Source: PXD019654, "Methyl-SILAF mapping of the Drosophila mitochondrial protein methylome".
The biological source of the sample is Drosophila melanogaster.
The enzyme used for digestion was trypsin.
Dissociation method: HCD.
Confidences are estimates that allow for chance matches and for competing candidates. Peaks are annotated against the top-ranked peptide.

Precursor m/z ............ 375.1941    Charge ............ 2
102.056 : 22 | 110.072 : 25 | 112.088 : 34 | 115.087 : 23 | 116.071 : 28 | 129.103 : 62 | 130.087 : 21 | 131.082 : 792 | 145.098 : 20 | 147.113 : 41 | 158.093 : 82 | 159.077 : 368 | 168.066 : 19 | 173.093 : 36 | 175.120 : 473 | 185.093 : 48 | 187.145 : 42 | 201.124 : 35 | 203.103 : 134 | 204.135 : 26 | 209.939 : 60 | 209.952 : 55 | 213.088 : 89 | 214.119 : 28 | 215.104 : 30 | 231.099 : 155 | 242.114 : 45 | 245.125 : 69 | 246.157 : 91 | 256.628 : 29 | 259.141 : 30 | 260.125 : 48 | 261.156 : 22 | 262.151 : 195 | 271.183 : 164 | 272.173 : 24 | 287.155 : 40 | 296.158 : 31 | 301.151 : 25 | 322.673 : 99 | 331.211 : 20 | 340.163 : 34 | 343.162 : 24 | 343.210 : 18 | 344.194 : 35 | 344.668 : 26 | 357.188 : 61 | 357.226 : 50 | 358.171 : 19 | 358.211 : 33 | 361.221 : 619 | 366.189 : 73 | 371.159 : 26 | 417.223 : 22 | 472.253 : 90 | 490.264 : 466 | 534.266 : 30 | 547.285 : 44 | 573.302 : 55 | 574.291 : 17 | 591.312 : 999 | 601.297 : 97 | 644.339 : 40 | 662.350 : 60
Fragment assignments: 102.056 E immonium, 112.088 R-NH3 immonium, 131.082 a2, 145.098 internal AT-CO, 158.093 y1-NH3, 159.077 b2, 173.093 internal AT, 175.120 y1, 203.103 internal TE-CO, 213.088 internal TE-H2O, 231.099 internal TE, 242.114 b3-H2O, 245.125 y2-NH3, 260.125 b3, 262.151 y2, 287.155 y5-H2O^2, 296.158 y5^2, 322.673 y6-H2O^2, 343.210 y3-H2O, 344.194 y3-NH3, 361.221 y3, 366.189 prec-H2O^2, 371.159 b4-H2O, 472.253 y4-H2O, 490.264 y4, 573.302 y5-H2O, 574.291 y5-NH3, 591.312 y5, 644.339 y6-H2O, 662.350 y6
Top hit: SATEVSR
Probability correct: 99%
PTMs: none | Calculated monoisotopic mass: 748.3715 Da | Error: +2.8 ppm | Explained intensity: 79% | Bonds covered: 6 of 6 | Measured neutral mass: 748.374 Da | Order not shown by the fragments: none